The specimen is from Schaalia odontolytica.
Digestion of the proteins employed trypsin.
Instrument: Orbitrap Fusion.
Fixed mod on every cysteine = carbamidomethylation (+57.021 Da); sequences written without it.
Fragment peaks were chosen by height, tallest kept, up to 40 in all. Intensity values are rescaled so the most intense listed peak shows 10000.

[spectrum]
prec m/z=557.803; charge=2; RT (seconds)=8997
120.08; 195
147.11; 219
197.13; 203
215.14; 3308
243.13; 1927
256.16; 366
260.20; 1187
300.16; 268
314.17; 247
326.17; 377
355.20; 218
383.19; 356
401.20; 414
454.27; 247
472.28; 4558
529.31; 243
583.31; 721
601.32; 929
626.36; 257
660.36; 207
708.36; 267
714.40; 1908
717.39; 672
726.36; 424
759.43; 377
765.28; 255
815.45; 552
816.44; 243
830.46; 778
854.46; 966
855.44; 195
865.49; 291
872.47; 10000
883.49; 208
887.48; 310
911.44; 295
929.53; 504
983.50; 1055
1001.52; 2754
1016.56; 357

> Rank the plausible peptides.
LEGTLEPDLK, almost certain

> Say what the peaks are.
y(1) 147.11
y(2) 260.20
y(4) 472.28
y(5) 601.32
y(6) 714.40
y(7) 815.45
y(8) 872.47
y(9) 1001.52
b(2) 243.13
b(3) 300.16
b(4) 401.20
y(4)-H2O 454.27
y(5)-H2O 583.31
y(8)-H2O 854.46
y(8)-NH3 855.44
y(9)-H2O 983.50
b(4)-H2O 383.19
a(2) 215.14
int PDL 326.17

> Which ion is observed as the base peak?
That's y(8) at m/z 872.47, in other words the last 8 residues (GTLEPDLK), charge 1+.

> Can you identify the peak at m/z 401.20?
The ion b(4) gives the peak at m/z 401.20; it corresponds to the first 4 residues (LEGT), charge 1+.

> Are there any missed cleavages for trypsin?
Count: 0.